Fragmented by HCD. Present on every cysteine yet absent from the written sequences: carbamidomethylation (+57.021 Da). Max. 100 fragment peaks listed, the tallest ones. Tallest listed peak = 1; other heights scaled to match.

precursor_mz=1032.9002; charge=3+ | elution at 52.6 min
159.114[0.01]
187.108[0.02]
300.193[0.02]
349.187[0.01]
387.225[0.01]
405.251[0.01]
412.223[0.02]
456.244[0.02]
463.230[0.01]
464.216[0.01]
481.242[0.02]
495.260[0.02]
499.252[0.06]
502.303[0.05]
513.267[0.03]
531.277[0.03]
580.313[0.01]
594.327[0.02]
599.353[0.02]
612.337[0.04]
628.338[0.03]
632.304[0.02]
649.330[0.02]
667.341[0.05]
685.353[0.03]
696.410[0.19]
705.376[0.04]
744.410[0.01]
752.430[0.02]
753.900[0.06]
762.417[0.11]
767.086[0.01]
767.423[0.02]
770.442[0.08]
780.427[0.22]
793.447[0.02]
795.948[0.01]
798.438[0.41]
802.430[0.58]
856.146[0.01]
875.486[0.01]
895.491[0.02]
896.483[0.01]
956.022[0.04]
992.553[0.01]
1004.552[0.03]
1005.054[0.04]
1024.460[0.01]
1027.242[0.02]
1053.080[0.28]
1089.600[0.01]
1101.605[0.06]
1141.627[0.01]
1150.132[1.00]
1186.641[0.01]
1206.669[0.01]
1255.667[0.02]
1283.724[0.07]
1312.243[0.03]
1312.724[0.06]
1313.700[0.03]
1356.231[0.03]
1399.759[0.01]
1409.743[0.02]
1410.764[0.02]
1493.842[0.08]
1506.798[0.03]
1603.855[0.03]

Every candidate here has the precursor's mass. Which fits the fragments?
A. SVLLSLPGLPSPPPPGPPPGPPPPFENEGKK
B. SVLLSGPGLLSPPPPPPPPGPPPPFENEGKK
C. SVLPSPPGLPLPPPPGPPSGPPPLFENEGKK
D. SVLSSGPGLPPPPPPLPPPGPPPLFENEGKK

Which one? D, SVLSSGPGLPPPPPPLPPPGPPPLFENEGKK. Matched b and y ion counts: 2 for A, 2 for B, 5 for C and 25 for D.

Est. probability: 99%
Assigned peaks: 1150.132: y22(2+) | 802.430: y15(2+) | 798.438: b9 | 1053.080: y20(2+) | 780.427: b9-H2O | 1493.842: b16 | 770.442: a9 | 1101.605: y21(2+) | 753.900: y14(2+) | 667.341: b8-H2O | 502.303: int. PPPPL | 1005.054: y19(2+) isotope | 705.376: y13(2+) | 956.022: y18(2+) | 513.267: b6-H2O | 531.277: b6 | 1603.855: y15 | 685.353: b8 | 1004.552: y19(2+) | 628.338: b7 | 1506.798: y14 | 1409.743: y13 | 187.108: b2 | 599.353: int. PPPPPL | 456.244: b5-H2O | 300.193: b3 | 895.491: b10 | 1255.667: y11 | 1141.627: y22-NH3(2+) | 387.225: b4 | 992.553: b11 | 1089.600: b12 | 349.187: int. PPPG | 159.114: a2 | 1206.669: y23(2+) | 405.251: int. LPPP | 1186.641: b13